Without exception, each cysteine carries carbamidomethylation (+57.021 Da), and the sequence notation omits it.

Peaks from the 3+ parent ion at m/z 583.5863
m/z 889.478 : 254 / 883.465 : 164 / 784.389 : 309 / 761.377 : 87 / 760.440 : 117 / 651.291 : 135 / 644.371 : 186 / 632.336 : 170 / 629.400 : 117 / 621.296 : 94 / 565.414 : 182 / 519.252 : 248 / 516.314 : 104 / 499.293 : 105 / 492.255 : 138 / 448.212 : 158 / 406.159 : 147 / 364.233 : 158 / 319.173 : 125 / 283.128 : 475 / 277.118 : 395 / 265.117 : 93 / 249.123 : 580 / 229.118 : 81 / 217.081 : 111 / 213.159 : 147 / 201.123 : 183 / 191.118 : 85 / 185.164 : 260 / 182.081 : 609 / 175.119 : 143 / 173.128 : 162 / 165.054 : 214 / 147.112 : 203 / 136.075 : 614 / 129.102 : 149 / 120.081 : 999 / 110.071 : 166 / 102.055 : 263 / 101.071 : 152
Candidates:
- DEGEEEAEVELAESGR | 90%
PTMs: none
Chemical formula: C69H109N19O34
Calculated monoisotopic mass: 1747.7384 Da
Matched intensity: 16%
Bonds covered: 6 of 15
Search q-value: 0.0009
Source protein: Myosin-14 (MYH14, Q7Z406)
Position in protein: 72-87
Organism: Homo sapiens
Order not shown by the fragments: D1-V9, S14-G15
Annotated peaks:
immonium E: 102.055
y1: 175.119
a2: 217.081
y3: 319.173
y4: 448.212
y5: 519.252
y6: 632.336
y12-NH3(2+): 651.291
y7: 761.377

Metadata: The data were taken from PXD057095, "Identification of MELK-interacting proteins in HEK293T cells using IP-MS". Organism: Homo sapiens. Experimental condition: strain: HEK293T; material: cell lysate; extract: anti-FLAG immunoprecipitate, 3×FLAG peptide eluate; time: 48 h after transfection. The proteins underwent trypsin digestion. Which instrument and fragmentation? Q Exactive HF and HCD.